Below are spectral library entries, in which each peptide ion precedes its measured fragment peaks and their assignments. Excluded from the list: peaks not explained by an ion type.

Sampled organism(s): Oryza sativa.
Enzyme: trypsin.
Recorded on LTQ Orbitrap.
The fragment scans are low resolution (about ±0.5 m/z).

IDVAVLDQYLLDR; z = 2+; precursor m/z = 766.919
290.23 [17] "y2" / 403.39 [35] "y3" / 498.22 [42] "b5" / 611.23 [29] "b6" / 679.32 [28] "y5"
710.39 [9] "y12^2" / 726.24 [18] "b7" / 807.30 [13] "y6" / 854.45 [9] "b8" / 922.60 [100] "y7"
1035.55 [99] "y8" / 1130.50 [48] "b10" / 1134.57 [28] "y9" / 1205.62 [7] "y10" / 1358.60 [14] "b12"
Posterior probability: 0.99

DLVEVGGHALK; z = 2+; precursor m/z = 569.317
201.20 [33] "a2" / 229.08 [40] "b2" / 260.31 [5] "y2" / 328.08 [18] "b3" / 331.33 [5] "y3"
439.12 [6] "b4-H2O" / 455.21 [45] "y9^2" / 457.16 [30] "b4" / 458.31 [4] "b4 13C" / 511.92 [11] "y10^2"
525.29 [18] "y5" / 526.27 [4] "y5 13C" / 538.28 [3] "b5-H2O" / 556.21 [15] "b5" / 560.61 [53] "prec-H2O^2"
582.37 [69] "y6" / 583.41 [16] "y6 13C" / 613.29 [4] "b6" / 681.39 [71] "y7" / 682.41 [21] "y7 13C"
792.45 [10] "y8-H2O" / 793.50 [3] "y8-H2O 13C" / 807.33 [11] "b8" / 810.44 [100] "y8" / 811.48 [26] "y8 13C"
860.42 [2] "b9-H2O" / 878.42 [15] "b9" / 879.50 [6] "b9 13C" / 891.48 [7] "y9-H2O" / 909.49 [30] "y9"
910.51 [7] "y9 13C" / 991.48 [34] "b10" / 992.44 [6] "b10 13C"
Posterior probability: 0.99

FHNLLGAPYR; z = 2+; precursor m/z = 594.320
257.21 [3] "a2" / 285.23 [57] "b2" / 381.21 [4] "b3-H2O" / 399.17 [24] "b3" / 435.41 [24] "y3"
484.36 [3] "a4" / 506.44 [23] "y4" / 512.20 [14] "b4" / 520.80 [23] "y9^2" / 546.32 [3] "y5-NH3"
563.40 [100] "y5" / 585.31 [23] "prec-H2O^2" / 607.40 [4] "b5-H2O" / 625.40 [51] "b5" / 676.47 [49] "y6"
677.42 [8] "y6 13C" / 682.32 [14] "b6" / 753.57 [29] "b7" / 789.39 [26] "y7" / 903.65 [95] "y8"
Posterior probability: 0.99

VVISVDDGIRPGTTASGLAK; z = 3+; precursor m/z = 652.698
199.10 [2] "b2" / 312.17 [1] "b3" / 451.93 [2] "y10^2" / 480.14 [2] "b5-H2O" / 527.83 [5] "b10^2"
529.97 [8] "y11^2" / 586.78 [17] "y18^3 or y12^2" / 614.90 [5] "y13^2" / 672.45 [3] "y14^2" / 730.06 [21] "y15^2"
779.37 [6] "y16^2" / 823.08 [37] "y17^2" / 879.66 [100] "y18^2" / 902.43 [7] "y10" / 903.53 [2] "y10 13C"
1054.49 [2] "b10"
Posterior probability: 0.99

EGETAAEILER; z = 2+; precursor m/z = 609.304
175.04 [2] "y1" / 287.21 [2] "y2-NH3" / 298.08 [2] "b3-H2O" / 304.24 [25] "y2" / 399.13 [11] "b4-H2O"
417.34 [40] "y3" / 452.08 [38] "y8^2" / 470.06 [31] "b5-H2O" / 488.08 [10] "b5" / 512.38 [2] "y4-H2O"
530.40 [34] "y4" / 541.15 [35] "b6-H2O" / 559.10 [7] "b6" / 600.15 [23] "prec-H2O^2" / 659.37 [40] "y5"
670.09 [27] "b7-H2O" / 688.34 [5] "b7" / 730.38 [100] "y6" / 801.44 [32] "y7" / 902.43 [11] "y8"
914.27 [12] "b9" / 1025.30 [9] "b10-H2O"
Posterior probability: 0.99

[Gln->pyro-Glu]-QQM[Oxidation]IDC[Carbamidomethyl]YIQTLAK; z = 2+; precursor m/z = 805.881
331.42 [8] "y3" / 387.06 [12] "b3" / 500.15 [7] "b4" / 560.25 [27] "y5" / 614.94 [13] "b5"
673.46 [13] "y6" / 938.28 [14] "b7" / 996.35 [15] "y8" / 1051.46 [16] "b8" / 1111.40 [100] "y9"
1224.57 [15] "y10" / 1375.63 [18] "b11-H2O"
Posterior probability: 0.99